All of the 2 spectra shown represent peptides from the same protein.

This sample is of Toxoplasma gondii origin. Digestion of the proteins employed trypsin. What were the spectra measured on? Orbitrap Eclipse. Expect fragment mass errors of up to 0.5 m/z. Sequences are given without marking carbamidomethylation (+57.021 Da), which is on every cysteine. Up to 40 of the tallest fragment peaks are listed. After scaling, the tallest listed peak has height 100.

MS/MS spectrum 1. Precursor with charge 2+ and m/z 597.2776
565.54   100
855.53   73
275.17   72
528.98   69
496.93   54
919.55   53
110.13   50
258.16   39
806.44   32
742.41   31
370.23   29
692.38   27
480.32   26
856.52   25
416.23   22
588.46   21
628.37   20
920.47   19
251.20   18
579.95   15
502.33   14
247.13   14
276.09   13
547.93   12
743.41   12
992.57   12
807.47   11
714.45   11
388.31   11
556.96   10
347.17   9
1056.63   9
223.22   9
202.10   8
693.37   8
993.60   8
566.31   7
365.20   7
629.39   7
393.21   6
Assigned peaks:
m/z 480.32: y4
m/z 692.38: y6
m/z 806.44: y7
m/z 919.55: y8
m/z 1056.63: y9
m/z 528.98: y9++
m/z 275.17: b2
m/z 388.31: b3
m/z 502.33: b4
m/z 714.45: b6
m/z 370.23: b3-H2O
m/z 247.13: a2
m/z 588.46: precursor-H2O++
m/z 693.37: y6 13C
m/z 807.47: y7 13C
m/z 920.47: y8 13C
Peptide matches: {"HHLNPDGTM(ox)R": 0.99}

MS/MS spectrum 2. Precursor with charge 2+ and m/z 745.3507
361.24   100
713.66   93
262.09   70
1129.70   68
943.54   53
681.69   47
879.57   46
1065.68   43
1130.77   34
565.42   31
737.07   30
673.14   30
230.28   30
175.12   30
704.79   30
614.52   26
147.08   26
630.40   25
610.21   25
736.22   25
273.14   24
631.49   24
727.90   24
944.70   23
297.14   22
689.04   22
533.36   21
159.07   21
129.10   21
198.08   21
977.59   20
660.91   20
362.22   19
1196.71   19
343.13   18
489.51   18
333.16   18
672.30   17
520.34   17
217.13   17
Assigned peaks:
m/z 147.08: y1
m/z 520.34: y4
m/z 943.54: y8
m/z 1129.70: y9
m/z 565.42: y9++
m/z 262.09: b2
m/z 361.24: b3
m/z 1196.71: b10
m/z 129.10: y1-H2O
m/z 343.13: b3-H2O
m/z 333.16: a3
m/z 672.30: y11++ or b11++
m/z 736.22: precursor-H2O++
m/z 159.07: W immonium
m/z 362.22: b3 13C
m/z 944.70: y8 13C
m/z 1130.77: y9 13C
Peptide matches: {"M(ox)NVWGNHDLLM(ox)K": 0.99}

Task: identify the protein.
Cytochrome C oxidase subunit IIa, putative (TGME49_226590, S8EUP1).

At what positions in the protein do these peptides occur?
HHLNPDGTMR (163-172), MNVWGNHDLLMK (230-241).

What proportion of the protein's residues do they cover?
7% (22 of 299 residues).